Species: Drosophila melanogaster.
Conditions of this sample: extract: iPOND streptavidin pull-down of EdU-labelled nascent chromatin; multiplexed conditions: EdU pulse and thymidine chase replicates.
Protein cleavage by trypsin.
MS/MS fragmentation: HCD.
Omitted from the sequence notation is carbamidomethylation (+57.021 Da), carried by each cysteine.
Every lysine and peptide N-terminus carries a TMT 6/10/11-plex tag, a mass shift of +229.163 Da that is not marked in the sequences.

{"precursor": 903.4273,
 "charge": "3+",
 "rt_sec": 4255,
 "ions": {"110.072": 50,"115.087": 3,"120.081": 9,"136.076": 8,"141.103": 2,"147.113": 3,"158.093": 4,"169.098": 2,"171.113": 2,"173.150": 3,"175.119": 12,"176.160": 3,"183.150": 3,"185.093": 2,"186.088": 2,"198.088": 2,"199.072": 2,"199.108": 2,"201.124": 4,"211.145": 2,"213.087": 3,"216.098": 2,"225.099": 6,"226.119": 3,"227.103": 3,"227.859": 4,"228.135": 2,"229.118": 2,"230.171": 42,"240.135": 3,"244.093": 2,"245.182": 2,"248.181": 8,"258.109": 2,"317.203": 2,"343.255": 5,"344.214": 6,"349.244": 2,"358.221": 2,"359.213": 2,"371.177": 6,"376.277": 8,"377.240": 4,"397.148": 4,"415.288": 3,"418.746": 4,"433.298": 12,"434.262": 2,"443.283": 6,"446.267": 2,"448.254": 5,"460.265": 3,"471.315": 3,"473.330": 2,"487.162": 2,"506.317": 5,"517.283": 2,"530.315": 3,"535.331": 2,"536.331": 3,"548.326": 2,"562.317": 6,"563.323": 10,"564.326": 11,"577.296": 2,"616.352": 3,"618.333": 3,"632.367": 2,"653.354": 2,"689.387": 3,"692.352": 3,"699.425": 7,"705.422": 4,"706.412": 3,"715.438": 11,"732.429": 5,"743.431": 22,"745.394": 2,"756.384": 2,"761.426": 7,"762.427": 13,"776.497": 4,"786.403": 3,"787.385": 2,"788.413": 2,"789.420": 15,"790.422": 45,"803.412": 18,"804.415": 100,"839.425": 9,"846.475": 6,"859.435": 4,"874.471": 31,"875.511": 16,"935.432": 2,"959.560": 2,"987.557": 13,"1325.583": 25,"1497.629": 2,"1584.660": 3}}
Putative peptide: FVD[Dehydrated]GLMIHSGDPCNDYVETATR - very likely
Modifications: dehydration on D3
Formula: C114[13C]4H179N30[15N]O38S2
Monoisotopic mass: 2707.2573 Da
Share of listed intensity explained: 37%
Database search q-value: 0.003
Residues the ladder does not order: V2-L5, G10-D11, P12-D15, Y16-V17, T19-T21
Annotation:
110.072	H immonium
120.081	F immonium
136.076	Y immonium
158.093	y1-17
175.119	y1
230.171	whole tag
349.244	a1
377.240	b1
397.148	HSGD internal
448.254	y4
487.162	DPCN internal
577.296	y5
692.352	b11(2+)
715.438	a5
743.431	b5
839.425	y7
846.475	a6
874.471	b6
935.432	b15(2+)
959.560	a7
987.557	b7
1325.583	y11
1497.629	y13
1584.660	y14